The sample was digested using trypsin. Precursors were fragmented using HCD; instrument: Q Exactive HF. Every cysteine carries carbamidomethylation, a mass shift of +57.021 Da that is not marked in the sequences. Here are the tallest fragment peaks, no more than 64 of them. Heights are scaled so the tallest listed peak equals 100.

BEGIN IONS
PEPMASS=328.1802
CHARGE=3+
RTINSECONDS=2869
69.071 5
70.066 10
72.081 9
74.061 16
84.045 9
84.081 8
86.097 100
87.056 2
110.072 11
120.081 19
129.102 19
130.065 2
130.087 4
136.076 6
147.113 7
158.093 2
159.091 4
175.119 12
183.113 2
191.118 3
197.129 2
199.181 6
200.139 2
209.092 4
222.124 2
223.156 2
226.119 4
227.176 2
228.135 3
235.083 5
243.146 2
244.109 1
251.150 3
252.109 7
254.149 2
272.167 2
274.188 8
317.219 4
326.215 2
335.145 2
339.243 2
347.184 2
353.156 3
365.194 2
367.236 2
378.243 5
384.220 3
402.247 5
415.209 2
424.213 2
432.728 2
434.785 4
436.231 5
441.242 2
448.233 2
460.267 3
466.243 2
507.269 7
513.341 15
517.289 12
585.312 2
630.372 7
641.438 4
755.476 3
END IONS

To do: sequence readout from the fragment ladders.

The precursor ion (m/z 328.1802, charge 3+) has a neutral mass of 981.519 Da.

y-ion series, C-terminus onward, starting at 19.018 (water plus a proton):
y1 175.119: +156.101 = R
y2 274.188: +99.069 = V
y3 460.267: +186.079 = W
y4 517.289: +57.022 = G
y5 630.372: +113.083 = L/I
How far from the last y ion to MH+? 352.15 = a stretch that the mass alone does not identify

b series | from N-terminus | start H+ (1.007):
b(n) 353.156: +352.149 = a stretch that the mass alone does not identify
b(n) 466.243: +113.087 = L/I

Partial sequence: [352.149]LGWVR. Mass does not tell L from I, so L stands for either.

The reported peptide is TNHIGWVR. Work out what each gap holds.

The gap of 352.149 is TNH, calculated 352.150.
Total: 981.514 Da calculated, 981.519 Da from the precursor.

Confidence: 0.99
Fragment assignments:
| m/z | ion |
|---|---|
| 175.119 | y1 |
| 274.188 | y2 |
| 460.267 | y3 |
| 517.289 | y4 |
| 630.372 | y5 |
| 384.220 | y6^2 |
| 441.242 | y7^2 |
| 353.156 | b3 |
| 466.243 | b4 |
| 158.093 | y1-NH3 |
| 222.124 | y3-NH3^2 |
| 432.728 | y7-NH3^2 |
| 335.145 | b3-H2O |
| 448.233 | b4-H2O |
| 74.061 | a1 |
| 223.156 | internal HI-CO |
| 244.109 | internal GW |
| 251.150 | internal HI |
| 252.109 | internal NH |
| 365.194 | internal NHI |
| 72.081 | imm V |
| 86.097 | imm L/I |
| 87.056 | imm N |
| 110.072 | imm H |
| 159.091 | imm W |